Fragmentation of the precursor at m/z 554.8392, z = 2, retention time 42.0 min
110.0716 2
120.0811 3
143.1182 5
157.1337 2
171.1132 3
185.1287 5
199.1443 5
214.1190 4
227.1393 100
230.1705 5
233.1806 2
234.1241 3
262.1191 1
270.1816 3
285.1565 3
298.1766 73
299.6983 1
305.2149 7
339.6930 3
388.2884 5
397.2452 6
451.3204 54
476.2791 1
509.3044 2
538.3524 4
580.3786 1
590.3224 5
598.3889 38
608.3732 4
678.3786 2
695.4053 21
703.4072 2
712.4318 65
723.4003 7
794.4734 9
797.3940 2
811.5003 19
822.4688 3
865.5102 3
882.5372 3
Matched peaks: 451.32 y1; 598.39 y2; 712.43 y3; 811.50 y4; 882.54 y5; 227.14 b2; 298.18 b3; 397.25 b4; 580.38 y2-H2O; 695.41 y3-NH3; 794.47 y4-NH3; 865.51 y5-NH3; 199.14 a2; 270.18 a3; 143.12 internal AV-CO; 157.13 internal LA-CO; 171.11 internal AV; 185.13 internal LA; 214.12 internal VN; 234.12 internal NF-CO; 262.12 internal NF; 285.16 internal AVN; 120.08 immonium F; 305.21 intact tag
Best hit: (ac)-ALAVNFK(tmtpro)
Chance of being right: 99%
Modified residues: acetylation on the N-terminus and a TMTpro tag on K7
Elemental formula: C46[13C]7H86N10[15N]2O13
Calculated monoisotopic mass: 1107.6613 Da
Backbone bonds with an ion: 5 of 6
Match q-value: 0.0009
From protein: NTF2-related export protein 2 (Nxt2, Q3UNA4)
Order not fixed by the main ion series: A1-L2

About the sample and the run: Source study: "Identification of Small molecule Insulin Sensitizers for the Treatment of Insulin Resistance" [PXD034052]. This one is from Mus musculus. Digestion enzyme: trypsin. Measured on Orbitrap Eclipse (HCD).